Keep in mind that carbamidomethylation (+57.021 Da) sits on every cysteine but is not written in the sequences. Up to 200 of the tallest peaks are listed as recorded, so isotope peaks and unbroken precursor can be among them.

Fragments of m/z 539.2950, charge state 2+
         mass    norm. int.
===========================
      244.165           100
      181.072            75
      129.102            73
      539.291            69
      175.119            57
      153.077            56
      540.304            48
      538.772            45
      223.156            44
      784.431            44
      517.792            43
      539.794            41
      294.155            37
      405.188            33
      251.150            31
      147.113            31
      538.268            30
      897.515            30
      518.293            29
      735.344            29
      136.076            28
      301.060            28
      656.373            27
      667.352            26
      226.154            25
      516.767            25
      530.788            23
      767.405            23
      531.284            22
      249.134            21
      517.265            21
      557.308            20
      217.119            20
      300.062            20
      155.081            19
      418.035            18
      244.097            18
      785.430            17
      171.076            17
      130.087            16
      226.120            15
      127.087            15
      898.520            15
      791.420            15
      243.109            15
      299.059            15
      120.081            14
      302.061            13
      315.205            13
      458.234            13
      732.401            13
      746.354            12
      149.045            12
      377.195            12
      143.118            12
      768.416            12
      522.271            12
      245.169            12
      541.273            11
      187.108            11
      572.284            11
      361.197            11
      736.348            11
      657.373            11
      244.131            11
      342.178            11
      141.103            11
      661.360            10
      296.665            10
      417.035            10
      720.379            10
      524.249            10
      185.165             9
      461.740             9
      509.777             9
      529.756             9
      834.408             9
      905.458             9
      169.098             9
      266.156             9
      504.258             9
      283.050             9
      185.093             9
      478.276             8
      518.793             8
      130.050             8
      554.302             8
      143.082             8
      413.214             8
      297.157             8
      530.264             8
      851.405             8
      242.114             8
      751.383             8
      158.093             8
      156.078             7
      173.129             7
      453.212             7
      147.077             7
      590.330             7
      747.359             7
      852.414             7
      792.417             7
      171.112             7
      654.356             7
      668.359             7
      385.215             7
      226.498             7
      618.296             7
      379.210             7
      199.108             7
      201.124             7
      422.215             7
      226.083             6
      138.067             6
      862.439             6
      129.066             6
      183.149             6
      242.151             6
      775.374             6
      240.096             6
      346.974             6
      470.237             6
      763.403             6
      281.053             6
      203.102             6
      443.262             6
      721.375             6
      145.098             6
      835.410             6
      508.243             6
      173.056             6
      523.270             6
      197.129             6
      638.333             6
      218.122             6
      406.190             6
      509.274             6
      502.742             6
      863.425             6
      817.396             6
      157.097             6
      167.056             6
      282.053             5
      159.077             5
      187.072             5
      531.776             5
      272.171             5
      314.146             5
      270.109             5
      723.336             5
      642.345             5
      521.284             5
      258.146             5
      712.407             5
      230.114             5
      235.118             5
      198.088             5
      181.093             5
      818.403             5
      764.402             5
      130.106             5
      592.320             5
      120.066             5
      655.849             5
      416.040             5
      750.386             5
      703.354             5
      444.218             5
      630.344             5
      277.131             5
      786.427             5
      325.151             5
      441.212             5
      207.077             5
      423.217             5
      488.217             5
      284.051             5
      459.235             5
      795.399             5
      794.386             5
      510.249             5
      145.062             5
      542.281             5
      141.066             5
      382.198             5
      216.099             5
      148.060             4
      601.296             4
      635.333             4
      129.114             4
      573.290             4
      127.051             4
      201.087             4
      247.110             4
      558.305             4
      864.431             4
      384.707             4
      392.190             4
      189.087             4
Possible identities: {"[Carbamyl]-HIQVNQAPK": "90%"}
Mods: carbamylation on the N-terminus
Calculated mass: 1076.5727 Da
Backbone bonds with an ion: 8 of 8
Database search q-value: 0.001
Neutral mass: 1076.575 Da
Residues the ladder does not order: none
Ion assignments: y1-18 129.102; y1-17 130.087; y1 147.113; a1 153.077; b1 181.072; y2-18 226.154; y2 244.165; y2 iso1 245.169; b2 294.155; int QAP 297.157; int NQA 314.146; y3 315.205; int QVN 342.178; b6^2 382.198; b3-17 405.188; b3-17 iso1 406.190; int VNQA 413.214; b3 422.215; y4 443.262; int QVNQ 470.237; b4-17 504.258; b4 521.284; parent^2 539.291; parent^2 iso1 539.794; y5 557.308; b5-17 618.296; y6 656.373; y6 iso1 657.373; b6-17 746.354; b6-17 iso1 747.359; y7-17 767.405; y7 784.431; y7 iso1 785.430; y7 iso2 786.427; b7-17 817.396; b7-17 iso1 818.403; y8 897.515; y8 iso1 898.520

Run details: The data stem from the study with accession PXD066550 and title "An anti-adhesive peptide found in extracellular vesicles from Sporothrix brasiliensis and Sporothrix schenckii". Species: Sporothrix sp. Proteins were cut into peptides with trypsin. Instrument and fragmentation method: Orbitrap Exploris 480, HCD.